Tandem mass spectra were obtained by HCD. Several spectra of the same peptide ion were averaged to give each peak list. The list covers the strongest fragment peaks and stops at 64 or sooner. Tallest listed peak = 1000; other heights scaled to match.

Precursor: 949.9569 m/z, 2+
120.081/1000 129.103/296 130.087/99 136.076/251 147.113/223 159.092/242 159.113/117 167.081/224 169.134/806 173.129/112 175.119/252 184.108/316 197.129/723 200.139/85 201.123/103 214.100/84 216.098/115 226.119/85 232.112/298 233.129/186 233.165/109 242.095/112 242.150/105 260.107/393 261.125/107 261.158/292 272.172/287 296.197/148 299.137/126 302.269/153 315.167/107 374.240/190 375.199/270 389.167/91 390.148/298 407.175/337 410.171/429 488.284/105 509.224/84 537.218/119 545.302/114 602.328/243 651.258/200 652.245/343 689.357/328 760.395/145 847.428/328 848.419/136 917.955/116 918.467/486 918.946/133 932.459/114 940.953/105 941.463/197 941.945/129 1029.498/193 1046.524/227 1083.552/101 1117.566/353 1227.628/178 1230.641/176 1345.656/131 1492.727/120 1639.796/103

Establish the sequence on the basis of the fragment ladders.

The neutral mass calculated from the precursor m/z 949.9569 and charge 2+ is 1897.899 Da.

y series, C-terminal residue first, counted from water plus a proton (19.018):
y1 147.113: +128.095 = K
y2 261.158: +114.045 = N
y3 375.199: +114.041 = N
y4 488.284: +113.085 = L/I
y5 545.302: +57.018 = G
y6 602.328: +57.026 = G
y7 689.357: +87.029 = S
y8 760.395: +71.038 = A
y9 847.428: +87.033 = S
y10 918.467: +71.039 = A
y11 1046.524: +128.057 = Q
y12 1117.566: +71.042 = A
y13 1230.641: +113.075 = L/I
y14 1345.656: +115.015 = D
y15 1492.727: +147.071 = F
y16 1639.796: +147.069 = F
From the last y ion up to MH+: 259.11 = a gap consistent with C + R, or M + Q

b series (read from the N-terminus; start 1.007, a proton):
b2 260.107: +259.100 = a gap consistent with C + R, or M + Q
b3 407.175: +147.068 = F

Putting the steps together: <259.100>FFDLAQASASGGLNNK. This is not a full sequence. Mass does not tell L from I, so L stands for either.

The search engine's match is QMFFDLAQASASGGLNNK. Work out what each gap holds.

259.100 = QM (calculated 259.099)
Calculated mass 1897.899 Da; observed 1897.899 Da.

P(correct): 0.99
Identified fragments: 120.08 -> immonium F | 129.10 -> y(1)-H2O | 130.09 -> y(1)-NH3 | 147.11 -> y(1) | 216.10 -> ASG internal | 232.11 -> a(2) | 242.10 -> b(2)-H2O | 260.11 -> b(2) | 261.16 -> y(2) | 315.17 -> SGGL internal | 375.20 -> y(3) | 389.17 -> b(3)-H2O | 390.15 -> b(3)-NH3 | 407.18 -> b(3) | 410.17 -> FFD internal | 488.28 -> y(4) | 537.22 -> b(4)-NH3 | 545.30 -> y(5) | 602.33 -> y(6) | 651.26 -> b(5)-H2O | 652.25 -> b(5)-NH3 | 689.36 -> y(7) | 760.40 -> y(8) | 847.43 -> y(9) | 848.42 -> y(9) 13C | 918.47 -> y(10) | 940.95 -> parent-H2O^2 | 941.46 -> parent-H2O^2 13C | 1029.50 -> y(11)-NH3 | 1046.52 -> y(11) | 1117.57 -> y(12) | 1230.64 -> y(13) | 1345.66 -> y(14) | 1492.73 -> y(15) | 1639.80 -> y(16)